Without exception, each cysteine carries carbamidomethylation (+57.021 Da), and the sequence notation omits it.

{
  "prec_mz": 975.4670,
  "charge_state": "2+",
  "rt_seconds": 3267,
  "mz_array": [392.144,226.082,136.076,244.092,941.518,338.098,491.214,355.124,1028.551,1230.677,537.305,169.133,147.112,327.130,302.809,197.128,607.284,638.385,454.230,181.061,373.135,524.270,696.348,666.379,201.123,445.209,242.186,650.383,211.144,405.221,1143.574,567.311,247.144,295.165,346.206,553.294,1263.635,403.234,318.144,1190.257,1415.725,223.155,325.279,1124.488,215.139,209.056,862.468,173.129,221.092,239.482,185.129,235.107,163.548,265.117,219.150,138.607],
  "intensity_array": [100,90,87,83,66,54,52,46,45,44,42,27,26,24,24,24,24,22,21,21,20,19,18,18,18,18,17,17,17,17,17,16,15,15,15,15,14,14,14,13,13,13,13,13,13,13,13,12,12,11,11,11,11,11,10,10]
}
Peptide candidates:
1. ENEYGTLDSPGHLYQVK: 99%
PTMs: none | Molecular formula: C86H128N22O30 | Cleavages seen: 8 of 16 | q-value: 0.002 | Protein's organism: Saccharomyces cerevisiae | Neutral mass: 1948.919 Da | Residues the ladder does not order: E1-N2, Y4-L7, P10-H12, Y14-V16
Fragment ions: 136.08 (immonium Y) | 147.11 (y1) | 226.08 (b2-H2O) | 244.09 (b2) | 355.12 (b3-H2O) | 373.14 (b3) | 405.22 (int(PGHL)) | 537.31 (y4) | 650.38 (y5) | 696.35 (int(PGHLYQ)) | 941.52 (y8) | 1028.55 (y9) | 1143.57 (y10)

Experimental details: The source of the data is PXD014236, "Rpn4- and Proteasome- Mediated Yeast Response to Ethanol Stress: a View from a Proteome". Organism: Saccharomyces cerevisiae. Baker's yeast strains (wild type, RPN4 deletion, and reduced-proteasome PRE1 promoter mutant) were exposed briefly to ethanol. The proteomes were compared to see how the ubiquitin-proteasome system and Rpn4 shape the ethanol stress response. Conditions of this sample: medium: YPD. The protease here was trypsin. Data acquired on Q Exactive HF.